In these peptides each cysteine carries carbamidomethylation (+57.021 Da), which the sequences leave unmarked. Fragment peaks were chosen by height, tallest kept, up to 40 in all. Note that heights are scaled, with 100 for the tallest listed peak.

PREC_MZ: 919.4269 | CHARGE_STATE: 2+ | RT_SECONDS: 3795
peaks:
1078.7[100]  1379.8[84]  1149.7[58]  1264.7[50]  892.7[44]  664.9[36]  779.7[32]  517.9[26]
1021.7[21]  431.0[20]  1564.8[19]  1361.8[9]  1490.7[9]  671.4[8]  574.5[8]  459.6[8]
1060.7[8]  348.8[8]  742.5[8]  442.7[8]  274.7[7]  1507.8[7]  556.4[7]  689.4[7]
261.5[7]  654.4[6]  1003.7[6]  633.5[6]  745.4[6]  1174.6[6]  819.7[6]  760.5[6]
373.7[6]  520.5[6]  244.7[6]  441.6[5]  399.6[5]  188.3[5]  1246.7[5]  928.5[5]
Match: SGEGQDDAGELDFSGLLK 0.99
PTMs: none | Molecular formula: C77H120N20O32 | Theoretical neutral mass: 1836.8378 Da | Precursor error: +0.8 ppm | Intensity explained: 81% | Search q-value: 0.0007 | Protein: Myosin-binding protein C, slow-type isoform X1 (MYBPC1, A0A6J0U5T7) | Location: 228-245 | Organism: Pogona vitticeps | Neutral mass: 1836.839 Da | Stretches of unproven order: S1-E3, F13-K18
Marked peaks: b5-H2O 441.6; b5 459.6; b6-H2O 556.4; b6 574.5; y6 664.9; b7-H2O 671.4; b7 689.4; b8-H2O 742.5; b8 760.5; y7 779.7; y8 892.7; b10-H2O 928.5; y9-H2O 1003.7; y9 1021.7; y10-H2O 1060.7; y10 1078.7; y11 1149.7; b12 1174.6; y12-H2O 1246.7; y12 1264.7; y13-H2O 1361.8; y13 1379.8; y14-NH3 1490.7; y14 1507.8; y15 1564.8

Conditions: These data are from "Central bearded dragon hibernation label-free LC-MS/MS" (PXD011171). Material from Pogona vitticeps was analysed. The protease here was trypsin. Run on Orbitrap Fusion Lumos. Fragment tolerance: 0.5 m/z.